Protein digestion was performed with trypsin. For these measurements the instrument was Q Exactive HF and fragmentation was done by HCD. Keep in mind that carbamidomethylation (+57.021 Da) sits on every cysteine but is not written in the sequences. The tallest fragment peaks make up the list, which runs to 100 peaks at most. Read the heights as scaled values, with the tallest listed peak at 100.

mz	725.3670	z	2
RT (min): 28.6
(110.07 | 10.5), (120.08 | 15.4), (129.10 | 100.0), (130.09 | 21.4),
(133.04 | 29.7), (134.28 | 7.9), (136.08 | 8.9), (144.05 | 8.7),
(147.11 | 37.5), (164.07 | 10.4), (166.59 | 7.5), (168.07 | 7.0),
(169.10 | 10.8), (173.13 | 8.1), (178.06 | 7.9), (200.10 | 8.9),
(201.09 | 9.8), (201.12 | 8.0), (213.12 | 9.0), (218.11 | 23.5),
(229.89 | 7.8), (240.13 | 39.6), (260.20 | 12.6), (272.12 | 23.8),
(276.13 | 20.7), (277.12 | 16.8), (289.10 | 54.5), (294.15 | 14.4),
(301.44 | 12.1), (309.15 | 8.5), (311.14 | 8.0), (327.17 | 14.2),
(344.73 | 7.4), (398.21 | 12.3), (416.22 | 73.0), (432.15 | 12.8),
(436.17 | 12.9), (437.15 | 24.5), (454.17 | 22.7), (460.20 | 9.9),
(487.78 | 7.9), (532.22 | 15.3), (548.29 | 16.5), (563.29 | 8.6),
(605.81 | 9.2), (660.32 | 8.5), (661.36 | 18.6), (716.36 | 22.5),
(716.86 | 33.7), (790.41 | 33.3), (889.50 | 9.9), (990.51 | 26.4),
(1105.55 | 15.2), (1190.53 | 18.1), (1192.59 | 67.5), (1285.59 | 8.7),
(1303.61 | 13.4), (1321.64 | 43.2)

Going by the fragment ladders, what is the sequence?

The precursor at m/z 725.3670 with charge 2+ has a neutral mass of 1448.719 Da.

With water plus a proton (19.018) as the starting point, the y ladder from the C-terminus reads:
y1 147.11: +128.09 = K
y2 260.20: +113.09 = L/I
y ion 548.29: +288.09 = perhaps C(+57.02) + Q (order unknown)
y ion 661.36: +113.07 = L/I
y ion 790.41: +129.05 = E
y ion 889.50: +99.09 = V
y ion 1192.59: +303.09 = residues not identified by this step
y ion 1321.64: +129.05 = E
Intact peptide (MH+) less the final y ion: 128.09 = K

Stepping through the b ions from the N-terminus, beginning from a proton (1.007):
b ion 460.20: +459.19 = residues not identified by this step
b ion 660.32: +200.12 = perhaps L/I + S, or T + V (order unknown)
b ion 1190.53: +530.21 = residues not identified by this step
b ion 1303.61: +113.08 = L/I
Delta (MH+ - H2O - last b): 128.11 = K

From b 460.20, y 1192.59 and the neutral mass: 202.06 = perhaps D + S (order unknown)
From b 460.20, y 889.50 and the neutral mass: 101.03 = T

So far the sequence reads KE<gap 202.06>TVEL<gap 288.09>LK, with masses in place of the unread parts. Each L may be isoleucine.

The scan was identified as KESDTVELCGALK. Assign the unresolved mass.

- SD: calculated 202.059, observed 202.06
- C(cam)GA: calculated 288.089, observed 288.09
The peptide's calculated mass is 1448.718 Da.

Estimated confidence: very high
Fragment matches: {"147.11": "y1", "260.20": "y2", "548.29": "y5", "661.36": "y6", "790.41": "y7", "889.50": "y8", "1105.55": "y10", "1192.59": "y11", "1321.64": "y12", "460.20": "b4", "660.32": "b6", "1190.53": "b11", "1303.61": "b12", "129.10": "y1-H2O", "130.09": "y1-NH3", "240.13": "b2-H2O", "327.17": "b3-H2O", "1285.59": "b12-H2O", "716.36": "precursor-H2O(2+)", "716.86": "precursor-NH3(2+)", "289.10": "int(CGA)", "133.04": "imm(C(cam))"}